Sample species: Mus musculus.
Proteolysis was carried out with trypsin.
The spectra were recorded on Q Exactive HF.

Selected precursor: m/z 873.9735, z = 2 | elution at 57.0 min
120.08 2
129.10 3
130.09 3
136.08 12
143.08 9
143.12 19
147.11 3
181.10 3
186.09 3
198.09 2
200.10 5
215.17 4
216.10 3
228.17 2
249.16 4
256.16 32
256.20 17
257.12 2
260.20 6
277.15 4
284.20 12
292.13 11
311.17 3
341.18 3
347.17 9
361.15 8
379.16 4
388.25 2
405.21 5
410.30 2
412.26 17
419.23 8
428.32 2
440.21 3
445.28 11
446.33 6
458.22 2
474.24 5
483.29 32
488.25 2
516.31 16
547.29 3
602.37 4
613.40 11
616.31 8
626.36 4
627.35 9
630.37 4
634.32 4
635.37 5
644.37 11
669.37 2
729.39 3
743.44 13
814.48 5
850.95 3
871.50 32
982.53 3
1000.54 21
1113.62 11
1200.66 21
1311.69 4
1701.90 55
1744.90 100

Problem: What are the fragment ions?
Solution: y1+ at 147.11; y2+ at 260.20; y3+ at 388.25; y4+ at 445.28; y5+ at 516.31; y6+ at 644.37; y7+ at 743.44; y8+ at 814.48; y9+ at 871.50; y10+ at 1000.54; y11+ at 1113.62; y12+ at 1200.66; b1+ at 143.08; b2+ at 256.16; b3+ at 419.23; b4+ at 547.29; b5+ at 634.32; y1-H2O+ at 129.10; y1-NH3+ at 130.09; y6-NH3+ at 627.35; y10-H2O+ at 982.53; y13-NH3+ at 1311.69; b5-H2O+ at 616.31; b6-H2O+ at 729.39; a2+ at 228.17; QAG internal at 257.12; YQS-H2O internal at 361.15; YQS internal at 379.16; IYQ internal at 405.21; QSLE internal at 458.22; Imm-Y at 136.08

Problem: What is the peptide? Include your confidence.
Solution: (+43.01)-VIYQSLEGAVQAGQLK
Match confidence: probable, 85%
Also possible: something else (outside chance, 15%)

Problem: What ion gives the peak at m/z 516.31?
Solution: m/z 516.31, ion y5+, the last 5 residues (AGQLK), charge 1+.

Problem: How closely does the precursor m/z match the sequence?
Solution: We calculate m/z 873.9729, so the error is +0.7 ppm.